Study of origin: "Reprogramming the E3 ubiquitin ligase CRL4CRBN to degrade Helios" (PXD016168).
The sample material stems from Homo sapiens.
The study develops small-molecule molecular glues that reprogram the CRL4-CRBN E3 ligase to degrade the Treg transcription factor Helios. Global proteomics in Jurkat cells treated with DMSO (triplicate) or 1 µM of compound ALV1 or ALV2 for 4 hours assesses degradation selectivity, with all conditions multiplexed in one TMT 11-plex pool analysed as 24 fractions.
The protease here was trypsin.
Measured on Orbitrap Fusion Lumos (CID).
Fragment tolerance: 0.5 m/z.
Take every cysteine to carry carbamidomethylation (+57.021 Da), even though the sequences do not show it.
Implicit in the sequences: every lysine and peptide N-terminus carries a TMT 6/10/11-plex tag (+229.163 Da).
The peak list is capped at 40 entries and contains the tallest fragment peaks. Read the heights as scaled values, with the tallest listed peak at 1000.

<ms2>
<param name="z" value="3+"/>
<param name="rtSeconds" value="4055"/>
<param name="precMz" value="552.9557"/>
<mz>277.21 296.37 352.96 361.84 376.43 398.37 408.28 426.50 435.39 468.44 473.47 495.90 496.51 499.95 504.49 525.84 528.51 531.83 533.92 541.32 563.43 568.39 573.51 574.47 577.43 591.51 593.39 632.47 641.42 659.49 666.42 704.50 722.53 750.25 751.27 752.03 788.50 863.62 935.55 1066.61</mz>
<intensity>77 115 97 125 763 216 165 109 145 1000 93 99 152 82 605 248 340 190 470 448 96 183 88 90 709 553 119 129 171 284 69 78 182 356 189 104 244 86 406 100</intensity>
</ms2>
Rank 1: QAVMEM(+15.99)MSQK - 98%
Chemical formula: C63[13C]8H123N15[15N]2O21S3
Monoisotopic mass: 1655.8451 Da
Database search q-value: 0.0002
Species: Homo sapiens
Assignments: y3++ (296.37), y4++ (361.84), y1 (376.43), y5-H2O++ (426.50), y5++ (435.39), b6++ (468.44), y6++ (499.95), y2 (504.49), b3 (528.51), b7++ (533.92), b8-H2O++ (568.39), y3-H2O (573.51), y3-NH3 (574.47), b8++ (577.43), y3 (591.51), b9-H2O++ (632.47), b4 (659.49), y4-H2O (704.50), y4 (722.53), b5 (788.50), b6 (935.55), b7 (1066.61)